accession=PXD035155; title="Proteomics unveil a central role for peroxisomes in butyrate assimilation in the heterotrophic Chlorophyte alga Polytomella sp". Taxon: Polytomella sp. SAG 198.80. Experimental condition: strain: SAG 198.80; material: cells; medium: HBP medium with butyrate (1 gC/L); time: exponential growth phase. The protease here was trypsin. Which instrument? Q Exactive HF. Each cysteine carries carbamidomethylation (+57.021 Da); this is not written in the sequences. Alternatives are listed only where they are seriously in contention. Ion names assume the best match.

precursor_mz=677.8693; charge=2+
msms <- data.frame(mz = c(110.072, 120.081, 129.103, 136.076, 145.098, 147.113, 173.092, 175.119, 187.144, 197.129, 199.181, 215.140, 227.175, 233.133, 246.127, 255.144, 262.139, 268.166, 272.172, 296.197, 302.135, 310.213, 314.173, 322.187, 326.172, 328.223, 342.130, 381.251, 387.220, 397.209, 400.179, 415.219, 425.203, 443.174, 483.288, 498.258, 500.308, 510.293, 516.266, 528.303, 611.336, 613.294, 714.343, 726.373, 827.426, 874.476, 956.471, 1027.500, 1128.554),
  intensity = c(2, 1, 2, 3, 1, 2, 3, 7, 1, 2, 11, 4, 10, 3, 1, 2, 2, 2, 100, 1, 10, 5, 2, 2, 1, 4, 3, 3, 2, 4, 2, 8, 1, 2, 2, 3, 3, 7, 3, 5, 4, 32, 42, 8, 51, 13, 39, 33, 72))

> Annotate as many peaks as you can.
y1 = 175.119 | y2 = 272.172 | y5 = 613.294 | y6 = 714.343 | y7 = 827.426 | y8 = 956.471 | y9 = 1027.500 | y10 = 1128.554 | b2 = 227.175 | b3 = 328.223 | b5 = 528.303 | y2-17 = 255.144 | b3-18 = 310.213 | b4-18 = 381.251 | b5-18 = 510.293 | a2 = 199.181 | a5 = 500.308 | int(TA-28) = 145.098 | int(TA) = 173.092 | int(LT-28) = 187.144 | int(LT-18) = 197.129 | int(LT) = 215.140 | int(TAE) = 302.135 | int(AEI) = 314.173 | int(PED) = 342.130 | int(LTAE) = 415.219 | int(TPED) = 443.174

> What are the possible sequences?
ILTAEITPEDPR
Match confidence: 0.90
Not ruled out: nothing close

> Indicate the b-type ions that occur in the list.
b2, b3 and b5.

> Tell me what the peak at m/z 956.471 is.
That's y8 at m/z 956.471, in other words the last 8 residues (EITPEDPR), charge 1+.